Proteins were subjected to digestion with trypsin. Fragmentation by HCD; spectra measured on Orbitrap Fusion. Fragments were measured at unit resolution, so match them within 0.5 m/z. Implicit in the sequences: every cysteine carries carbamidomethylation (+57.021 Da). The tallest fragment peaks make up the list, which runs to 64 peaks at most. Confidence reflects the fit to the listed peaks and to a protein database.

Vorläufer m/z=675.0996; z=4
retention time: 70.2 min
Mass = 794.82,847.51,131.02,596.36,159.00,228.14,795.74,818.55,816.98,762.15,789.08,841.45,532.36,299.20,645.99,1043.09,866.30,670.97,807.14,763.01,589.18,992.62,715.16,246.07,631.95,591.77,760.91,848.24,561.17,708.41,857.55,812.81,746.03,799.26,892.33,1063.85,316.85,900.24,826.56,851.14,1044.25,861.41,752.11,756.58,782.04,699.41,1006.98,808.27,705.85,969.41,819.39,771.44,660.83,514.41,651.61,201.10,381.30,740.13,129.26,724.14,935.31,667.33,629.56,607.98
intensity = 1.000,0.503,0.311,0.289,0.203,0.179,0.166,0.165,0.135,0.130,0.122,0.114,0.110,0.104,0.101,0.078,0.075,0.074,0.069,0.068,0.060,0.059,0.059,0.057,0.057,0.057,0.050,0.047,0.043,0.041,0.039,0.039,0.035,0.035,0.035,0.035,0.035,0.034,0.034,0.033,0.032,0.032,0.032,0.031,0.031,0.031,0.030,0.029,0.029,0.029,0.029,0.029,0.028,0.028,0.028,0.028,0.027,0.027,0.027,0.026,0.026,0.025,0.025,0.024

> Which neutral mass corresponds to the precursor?
2696.369 Da, found by subtracting 1.00728 from the m/z and multiplying the difference by 4.

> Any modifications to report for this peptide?
None to report.

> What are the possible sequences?
SASAPSLTDHVADIAAGAHVTAAHWLK (secure, 99%)

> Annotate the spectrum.
131.02: a2; 228.14: b3-H2O; 246.07: b3; 299.20: b4-H2O; 762.15: y22(3+); 794.82: y23(3+); 818.55: b18(2+); 826.56: y7; 847.51: y25(3+)

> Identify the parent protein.
WD40 repeat domain-containing protein (KEC54_13135, A0AAX3WLX4), residues 2 to 28 (not unique: other genes encoding it, 1).

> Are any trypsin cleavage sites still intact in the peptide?
None present.

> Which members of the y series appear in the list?
y7, y22, y23 and y25.

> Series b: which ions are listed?
b3 and b18.